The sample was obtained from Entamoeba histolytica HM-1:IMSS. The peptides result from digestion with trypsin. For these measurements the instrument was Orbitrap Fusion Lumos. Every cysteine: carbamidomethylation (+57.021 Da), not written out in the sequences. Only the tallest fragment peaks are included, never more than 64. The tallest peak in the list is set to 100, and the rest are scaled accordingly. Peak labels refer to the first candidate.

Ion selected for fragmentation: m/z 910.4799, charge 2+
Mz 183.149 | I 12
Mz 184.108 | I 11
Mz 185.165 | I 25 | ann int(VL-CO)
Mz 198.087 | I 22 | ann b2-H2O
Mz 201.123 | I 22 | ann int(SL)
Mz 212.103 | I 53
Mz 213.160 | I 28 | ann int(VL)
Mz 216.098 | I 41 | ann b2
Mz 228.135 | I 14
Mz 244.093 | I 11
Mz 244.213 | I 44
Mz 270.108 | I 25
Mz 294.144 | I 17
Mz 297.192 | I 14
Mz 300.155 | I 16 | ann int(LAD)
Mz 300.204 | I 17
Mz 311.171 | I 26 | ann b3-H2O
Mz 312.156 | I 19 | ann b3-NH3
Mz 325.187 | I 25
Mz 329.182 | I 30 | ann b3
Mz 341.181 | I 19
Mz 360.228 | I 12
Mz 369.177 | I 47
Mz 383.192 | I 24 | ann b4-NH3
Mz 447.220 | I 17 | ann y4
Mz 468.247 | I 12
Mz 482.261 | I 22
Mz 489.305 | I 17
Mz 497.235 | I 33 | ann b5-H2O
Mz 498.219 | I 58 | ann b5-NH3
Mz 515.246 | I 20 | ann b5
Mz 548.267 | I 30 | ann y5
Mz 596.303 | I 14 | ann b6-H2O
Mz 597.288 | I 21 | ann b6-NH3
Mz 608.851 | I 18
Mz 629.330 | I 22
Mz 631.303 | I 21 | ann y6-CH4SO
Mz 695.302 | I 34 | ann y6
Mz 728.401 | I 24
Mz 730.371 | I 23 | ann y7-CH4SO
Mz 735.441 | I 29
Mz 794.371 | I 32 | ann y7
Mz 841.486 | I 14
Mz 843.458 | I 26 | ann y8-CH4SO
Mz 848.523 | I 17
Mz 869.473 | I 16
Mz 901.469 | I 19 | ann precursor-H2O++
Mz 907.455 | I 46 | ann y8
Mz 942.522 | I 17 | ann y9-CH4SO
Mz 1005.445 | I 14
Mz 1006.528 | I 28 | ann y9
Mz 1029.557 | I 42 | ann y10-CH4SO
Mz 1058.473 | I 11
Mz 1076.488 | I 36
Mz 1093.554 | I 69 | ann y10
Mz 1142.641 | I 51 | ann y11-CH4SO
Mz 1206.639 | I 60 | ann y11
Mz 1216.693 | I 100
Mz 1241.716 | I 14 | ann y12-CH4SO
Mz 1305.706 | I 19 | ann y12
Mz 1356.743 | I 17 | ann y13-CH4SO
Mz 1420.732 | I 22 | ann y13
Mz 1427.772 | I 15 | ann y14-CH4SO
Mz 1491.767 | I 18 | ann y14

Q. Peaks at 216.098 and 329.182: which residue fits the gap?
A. The spacing of 113.084 matches leucine or isoleucine (L/I), whose residue mass is 113.084.

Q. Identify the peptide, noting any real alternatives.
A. QSLADVLSVLVM[Oxidation]TNGEK - very high, 99%

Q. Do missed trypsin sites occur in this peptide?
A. No missed sites.

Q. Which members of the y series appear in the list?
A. y4, y5, y6, y7, y8, y9, y10, y11, y12, y13 and y14.

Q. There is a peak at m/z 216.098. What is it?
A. It is b2 at m/z 216.098: the first 2 residues (QS), charge 1+.